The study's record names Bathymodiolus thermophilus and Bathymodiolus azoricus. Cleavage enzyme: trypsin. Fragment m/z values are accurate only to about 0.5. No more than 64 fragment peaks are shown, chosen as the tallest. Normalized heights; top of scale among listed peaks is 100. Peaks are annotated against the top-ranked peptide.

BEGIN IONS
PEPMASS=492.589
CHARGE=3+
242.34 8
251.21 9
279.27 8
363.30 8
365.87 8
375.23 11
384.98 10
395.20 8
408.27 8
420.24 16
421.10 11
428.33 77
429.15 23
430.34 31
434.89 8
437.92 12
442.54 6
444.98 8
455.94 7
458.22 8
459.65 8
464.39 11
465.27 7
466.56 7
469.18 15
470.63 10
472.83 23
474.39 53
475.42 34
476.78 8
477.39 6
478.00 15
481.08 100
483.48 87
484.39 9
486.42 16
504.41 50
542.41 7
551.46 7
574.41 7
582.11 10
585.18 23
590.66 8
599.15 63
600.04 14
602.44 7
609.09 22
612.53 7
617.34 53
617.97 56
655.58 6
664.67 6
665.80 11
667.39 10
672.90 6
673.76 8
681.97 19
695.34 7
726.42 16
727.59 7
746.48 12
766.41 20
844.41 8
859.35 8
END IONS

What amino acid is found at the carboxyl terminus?
K, lysine.

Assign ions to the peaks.
y10(2+) 617.97
b4 474.39
y5 617.34
y4 504.41
b7(2+) 430.34
y11(2+) 681.97
b8-18(2+) 478.00
y7(2+) 437.92
y6 746.48
y3 375.23
b11(2+) 665.80
b2 242.34
b6(2+) 365.87
b7 859.35
b9-18(2+) 542.41
b9(2+) 551.46
b5 602.44

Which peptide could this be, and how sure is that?
IKMTQQELENNK
Match confidence: firm

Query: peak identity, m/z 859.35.
The identity of the m/z 859.35 peak is b7: the first 7 residues (IKMTQQE), charge 1+.

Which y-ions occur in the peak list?
y3, y4, y5, y6, y7, y10 and y11.

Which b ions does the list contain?
b2, b4, b5, b6, b7, b9 and b11.

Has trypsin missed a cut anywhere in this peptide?
Missed cleavages: 1; C-terminal to K2.